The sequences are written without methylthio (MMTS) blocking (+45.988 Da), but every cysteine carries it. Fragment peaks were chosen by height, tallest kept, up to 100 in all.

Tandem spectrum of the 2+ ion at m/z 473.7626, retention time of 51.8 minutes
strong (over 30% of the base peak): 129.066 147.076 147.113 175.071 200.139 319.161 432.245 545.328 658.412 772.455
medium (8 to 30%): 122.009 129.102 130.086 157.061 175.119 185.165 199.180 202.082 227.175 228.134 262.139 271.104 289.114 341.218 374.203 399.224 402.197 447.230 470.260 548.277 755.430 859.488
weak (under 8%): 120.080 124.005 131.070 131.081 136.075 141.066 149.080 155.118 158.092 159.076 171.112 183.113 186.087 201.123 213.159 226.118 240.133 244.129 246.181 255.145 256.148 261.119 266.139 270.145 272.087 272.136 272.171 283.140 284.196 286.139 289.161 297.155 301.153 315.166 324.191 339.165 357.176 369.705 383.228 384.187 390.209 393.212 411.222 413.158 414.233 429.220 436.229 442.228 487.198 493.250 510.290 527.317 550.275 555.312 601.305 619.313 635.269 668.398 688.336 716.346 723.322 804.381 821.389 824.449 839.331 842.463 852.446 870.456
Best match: SSNILLGDK [99%]
Modified residues: none
Molecular formula: C40H71N11O15
Calculated mass: 945.5131 Da
Precursor error: -2.6 ppm
Explained intensity: 72%
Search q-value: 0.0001
Order not fixed by the main ion series: none
Interpreted peaks: 147.113 [y1], 262.139 [y2], 319.161 [y3], 432.245 [y4], 545.328 [y5], 658.412 [y6], 772.455 [y7], 859.488 [y8], 175.071 [b2], 289.114 [b3], 402.197 [b4], 129.102 [y1-H2O], 130.086 [y1-NH3], 244.129 [y2-H2O], 301.153 [y3-H2O], 414.233 [y4-H2O], 527.317 [y5-H2O], 755.430 [y7-NH3], 842.463 [y8-NH3], 157.061 [b2-H2O], 271.104 [b3-H2O], 272.087 [b3-NH3], 384.187 [b4-H2O], 147.076 [a2], 261.119 [a3], 374.203 [a4], 171.112 [int LG], 199.180 [int IL-CO], 200.139 [int NI-CO], 202.082 [int SN], 227.175 [int IL], 228.134 [int NI], 284.196 [int LLG], 286.139 [int LGD], 297.155 [int SNI-H2O], 315.166 [int SNI], 341.218 [int NIL], 399.224 [int LLGD]

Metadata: The sample under study is from Marchantia polymorpha. Protein cleavage by trypsin. Tandem mass spectra were obtained on Orbitrap Exploris 480 by means of HCD fragmentation.